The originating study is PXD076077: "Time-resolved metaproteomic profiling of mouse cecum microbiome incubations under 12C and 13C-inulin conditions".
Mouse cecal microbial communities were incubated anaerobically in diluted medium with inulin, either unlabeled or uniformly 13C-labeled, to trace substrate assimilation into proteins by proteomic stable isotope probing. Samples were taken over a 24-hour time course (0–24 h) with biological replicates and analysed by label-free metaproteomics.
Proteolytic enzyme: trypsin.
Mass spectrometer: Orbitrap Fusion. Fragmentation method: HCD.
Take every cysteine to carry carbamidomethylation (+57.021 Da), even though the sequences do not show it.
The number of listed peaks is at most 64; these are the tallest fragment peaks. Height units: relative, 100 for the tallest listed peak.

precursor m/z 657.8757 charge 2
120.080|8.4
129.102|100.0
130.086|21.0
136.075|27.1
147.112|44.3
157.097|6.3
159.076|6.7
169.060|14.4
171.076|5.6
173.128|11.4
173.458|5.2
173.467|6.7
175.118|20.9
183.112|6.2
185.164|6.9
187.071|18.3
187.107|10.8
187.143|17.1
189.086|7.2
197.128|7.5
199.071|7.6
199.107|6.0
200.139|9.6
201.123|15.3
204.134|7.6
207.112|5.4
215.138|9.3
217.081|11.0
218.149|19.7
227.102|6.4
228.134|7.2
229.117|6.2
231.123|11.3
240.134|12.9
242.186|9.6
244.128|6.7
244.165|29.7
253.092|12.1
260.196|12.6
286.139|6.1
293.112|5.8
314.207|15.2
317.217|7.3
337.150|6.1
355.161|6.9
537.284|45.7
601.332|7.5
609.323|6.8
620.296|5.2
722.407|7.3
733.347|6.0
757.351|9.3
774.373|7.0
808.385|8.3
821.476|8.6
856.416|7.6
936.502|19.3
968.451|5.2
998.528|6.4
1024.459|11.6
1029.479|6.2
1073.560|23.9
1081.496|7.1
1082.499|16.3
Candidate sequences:
  IKHDVLYEVAK (firm)
PTMs: none
Precursor error: +1.9 ppm
Bonds covered: 9 of 10
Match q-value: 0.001
Neutral mass: 1313.737 Da
Residues whose order the peaks leave open: Y7-E8
Labelled peaks:
120.080|8.4 ?
129.102|100.0 y1-H2O
130.086|21.0 y1-NH3
136.075|27.1 immonium Y
147.112|44.3 y1
157.097|6.3 ?
159.076|6.7 ?
169.060|14.4 ?
171.076|5.6 ?
173.128|11.4 ?
173.458|5.2 ?
173.467|6.7 ?
175.118|20.9 ?
183.112|6.2 ?
185.164|6.9 ?
187.071|18.3 ?
187.107|10.8 ?
187.143|17.1 ?
189.086|7.2 ?
197.128|7.5 ?
199.071|7.6 ?
199.107|6.0 ?
200.139|9.6 y2-H2O
201.123|15.3 y2-NH3
204.134|7.6 ?
207.112|5.4 ?
215.138|9.3 ?
217.081|11.0 ?
218.149|19.7 y2
227.102|6.4 ?
228.134|7.2 ?
229.117|6.2 ?
231.123|11.3 ?
240.134|12.9 ?
242.186|9.6 b2
244.128|6.7 ?
244.165|29.7 ?
253.092|12.1 ?
260.196|12.6 ?
286.139|6.1 ?
293.112|5.8 ?
314.207|15.2 ?
317.217|7.3 y3
337.150|6.1 ?
355.161|6.9 ?
537.284|45.7 y9++
601.332|7.5 y10++
609.323|6.8 y5
620.296|5.2 ?
722.407|7.3 y6
733.347|6.0 ?
757.351|9.3 ?
774.373|7.0 ?
808.385|8.3 ?
821.476|8.6 y7
856.416|7.6 ?
936.502|19.3 y8
968.451|5.2 ?
998.528|6.4 b8
1024.459|11.6 ?
1029.479|6.2 ?
1073.560|23.9 y9
1081.496|7.1 ?
1082.499|16.3 ?